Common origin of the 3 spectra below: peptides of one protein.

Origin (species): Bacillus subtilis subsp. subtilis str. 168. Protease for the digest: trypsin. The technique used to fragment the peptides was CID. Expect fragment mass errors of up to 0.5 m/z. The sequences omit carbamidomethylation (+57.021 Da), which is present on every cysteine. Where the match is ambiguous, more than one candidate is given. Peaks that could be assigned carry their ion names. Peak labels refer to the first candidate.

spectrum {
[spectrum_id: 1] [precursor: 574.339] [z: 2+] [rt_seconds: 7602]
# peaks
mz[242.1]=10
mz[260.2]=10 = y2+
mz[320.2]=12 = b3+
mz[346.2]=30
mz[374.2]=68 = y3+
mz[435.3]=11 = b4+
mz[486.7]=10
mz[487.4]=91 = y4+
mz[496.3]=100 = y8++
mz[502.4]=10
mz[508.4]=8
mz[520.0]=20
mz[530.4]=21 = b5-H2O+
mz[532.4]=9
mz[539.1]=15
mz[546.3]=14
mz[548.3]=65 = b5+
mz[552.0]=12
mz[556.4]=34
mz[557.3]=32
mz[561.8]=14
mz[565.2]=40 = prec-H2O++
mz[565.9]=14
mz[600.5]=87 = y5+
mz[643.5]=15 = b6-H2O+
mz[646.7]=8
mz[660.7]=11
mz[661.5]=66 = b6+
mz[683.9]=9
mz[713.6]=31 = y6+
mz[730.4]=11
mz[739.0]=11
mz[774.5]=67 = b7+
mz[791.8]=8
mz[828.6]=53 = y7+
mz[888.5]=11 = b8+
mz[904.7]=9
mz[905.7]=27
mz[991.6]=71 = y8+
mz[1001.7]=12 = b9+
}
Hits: {"GVYDILINLK": 0.99}

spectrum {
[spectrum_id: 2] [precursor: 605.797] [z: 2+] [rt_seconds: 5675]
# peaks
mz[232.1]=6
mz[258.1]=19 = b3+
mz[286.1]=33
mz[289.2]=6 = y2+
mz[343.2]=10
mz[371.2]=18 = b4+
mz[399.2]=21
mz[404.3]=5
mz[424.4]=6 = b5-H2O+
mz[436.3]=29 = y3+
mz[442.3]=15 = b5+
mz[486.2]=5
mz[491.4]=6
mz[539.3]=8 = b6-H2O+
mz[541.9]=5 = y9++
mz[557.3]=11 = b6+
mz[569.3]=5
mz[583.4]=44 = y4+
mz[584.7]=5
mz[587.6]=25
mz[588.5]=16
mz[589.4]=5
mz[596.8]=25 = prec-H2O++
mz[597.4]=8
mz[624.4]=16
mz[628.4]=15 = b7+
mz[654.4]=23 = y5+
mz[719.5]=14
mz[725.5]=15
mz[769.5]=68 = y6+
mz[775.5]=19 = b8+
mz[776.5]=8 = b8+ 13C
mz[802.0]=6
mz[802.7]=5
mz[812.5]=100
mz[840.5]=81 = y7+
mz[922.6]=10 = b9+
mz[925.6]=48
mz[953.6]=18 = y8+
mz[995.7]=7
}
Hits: {"AGEIADAFFNR": 0.99}

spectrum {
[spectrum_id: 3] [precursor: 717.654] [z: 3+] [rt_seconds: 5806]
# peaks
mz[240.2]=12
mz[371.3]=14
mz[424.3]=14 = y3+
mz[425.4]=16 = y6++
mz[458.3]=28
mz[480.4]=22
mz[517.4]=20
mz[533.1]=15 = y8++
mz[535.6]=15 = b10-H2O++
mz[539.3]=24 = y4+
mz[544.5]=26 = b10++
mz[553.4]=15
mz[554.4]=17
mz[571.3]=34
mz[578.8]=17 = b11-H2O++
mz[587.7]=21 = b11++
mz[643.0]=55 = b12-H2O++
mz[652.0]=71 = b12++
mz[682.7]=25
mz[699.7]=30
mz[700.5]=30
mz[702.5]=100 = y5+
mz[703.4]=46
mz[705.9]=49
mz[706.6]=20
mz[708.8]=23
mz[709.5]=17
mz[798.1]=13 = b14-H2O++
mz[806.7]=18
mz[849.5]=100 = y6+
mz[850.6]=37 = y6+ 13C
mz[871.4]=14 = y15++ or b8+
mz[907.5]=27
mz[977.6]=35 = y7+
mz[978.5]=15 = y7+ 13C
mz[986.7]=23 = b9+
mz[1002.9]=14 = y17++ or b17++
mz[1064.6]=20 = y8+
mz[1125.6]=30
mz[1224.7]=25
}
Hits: {"FFDHVGPADTSQFYDNYK": 0.99}

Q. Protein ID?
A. 6-phospho-beta-glucosidase GmuD (gmuD, O05508).

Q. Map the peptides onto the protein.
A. FFDHVGPADTSQFYDNYK (49-66), AGEIADAFFNR (242-252), GVYDILINLK (347-356).

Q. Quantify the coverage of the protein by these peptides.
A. Coverage 8% (39/465 residues).